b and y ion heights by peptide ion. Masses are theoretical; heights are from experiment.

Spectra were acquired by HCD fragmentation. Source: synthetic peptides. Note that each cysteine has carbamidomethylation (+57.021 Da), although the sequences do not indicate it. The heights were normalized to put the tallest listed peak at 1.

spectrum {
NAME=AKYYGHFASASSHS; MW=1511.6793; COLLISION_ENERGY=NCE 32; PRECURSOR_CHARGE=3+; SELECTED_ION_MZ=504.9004
106.050; 0.036 = y1
200.139; 0.644 = b2
243.109; 0.667 = y2
330.141; 0.246 = y3
360.677; 0.319 = b6++
363.203; 0.179 = b3
397.177; 0.014 = y8++
417.173; 0.244 = y4
434.211; 0.134 = b7++
465.707; 0.427 = y9++
469.730; 0.056 = b8++
488.210; 0.243 = y5
494.218; 0.563 = y10++
513.246; 0.139 = b9++
526.266; 0.022 = b4
548.764; 0.038 = b10++
575.242; 0.677 = y6
575.749; 0.481 = y11++
583.287; 0.109 = b5
592.280; 0.051 = b11++
635.796; 0.022 = b12++
646.279; 0.767 = y7
657.281; 1.000 = y12++
720.346; 0.334 = b6
793.348; 0.478 = y8
867.415; 0.018 = b7
930.406; 0.051 = y9
938.452; 0.013 = b8
987.428; 0.178 = y10
1025.484; 0.019 = b9
1096.521; 0.012 = b10
1150.491; 0.021 = y11
}

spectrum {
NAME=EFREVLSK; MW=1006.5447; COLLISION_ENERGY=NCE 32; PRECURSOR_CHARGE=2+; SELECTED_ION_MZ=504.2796
147.113; 0.607 = y1
234.145; 0.978 = y2
277.118; 0.010 = b2
331.169; 0.040 = b5++
347.229; 0.158 = y3
366.224; 0.011 = y6++
387.711; 0.021 = b6++
433.219; 0.076 = b3
439.758; 0.588 = y7++
446.297; 0.062 = y4
562.262; 0.169 = b4
575.340; 0.047 = y5
661.330; 0.655 = b5
731.441; 0.048 = y6
774.414; 1.000 = b6
861.446; 0.518 = b7
}

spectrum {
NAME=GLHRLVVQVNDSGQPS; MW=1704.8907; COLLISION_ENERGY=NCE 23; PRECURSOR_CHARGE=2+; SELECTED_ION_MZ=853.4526
203.103; 0.557 = y2
475.215; 0.029 = y5
558.835; 0.028 = b10++
616.349; 0.042 = b11++
659.865; 0.066 = b12++
676.425; 0.105 = b6
688.376; 0.061 = b13++
704.285; 0.027 = y7
752.405; 1.000 = b14++
775.494; 0.140 = b7
800.931; 0.067 = b15++
903.552; 0.083 = b8
931.412; 0.043 = y9
1002.621; 0.127 = b9
1116.664; 0.037 = b10
1231.691; 0.055 = b11
1375.744; 0.039 = b13
1503.803; 0.244 = b14
}

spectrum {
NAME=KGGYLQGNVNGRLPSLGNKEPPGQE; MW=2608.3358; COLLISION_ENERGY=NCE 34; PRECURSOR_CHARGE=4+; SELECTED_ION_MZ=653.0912
136.074; 0.474 = Y immonium
148.060; 1.000 = y1
186.124; 0.075 = b2
276.119; 0.063 = y2
406.208; 0.249 = b4
409.711; 0.095 = b8++
430.193; 0.120 = y4
459.246; 0.073 = b9++
519.293; 0.399 = b5
527.246; 0.705 = y5
622.828; 0.121 = b12++
647.351; 0.262 = b6
679.370; 0.098 = b13++
704.373; 0.201 = b7
771.413; 0.333 = b15++
778.749; 0.103 = b23+++
784.384; 0.113 = y7
818.416; 0.305 = b8
821.435; 0.189 = b24+++
846.937; 0.103 = y16++
856.466; 0.138 = b17++
896.471; 0.117 = y17++
913.487; 0.167 = b18++
917.484; 0.091 = b9
}

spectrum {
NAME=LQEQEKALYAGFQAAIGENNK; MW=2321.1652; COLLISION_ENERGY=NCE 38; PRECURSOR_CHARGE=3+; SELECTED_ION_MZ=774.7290
147.113; 0.095 = y1
242.150; 0.607 = b2
261.156; 0.288 = y2
337.677; 0.021 = y6++
371.193; 0.191 = b3
373.196; 0.011 = y7++
375.199; 0.443 = y3
472.743; 0.019 = y9++
499.251; 0.082 = b4
504.241; 0.142 = y4
552.290; 0.040 = b9++
561.263; 1.000 = y5
616.320; 0.029 = b11++
628.294; 0.126 = b5
674.347; 0.447 = y6
745.384; 0.450 = y7
756.389; 0.057 = b6
816.421; 0.442 = y8
827.426; 0.212 = b7
940.510; 0.136 = b8
944.480; 0.071 = y9
974.494; 0.019 = b18++
1031.516; 0.018 = b19++
1091.548; 0.025 = y10
1103.573; 0.050 = b9
1148.569; 0.051 = y11
1174.610; 0.026 = b10
1219.607; 0.043 = y12
1231.632; 0.078 = b11
1378.700; 0.021 = b12
1382.670; 0.020 = y13
}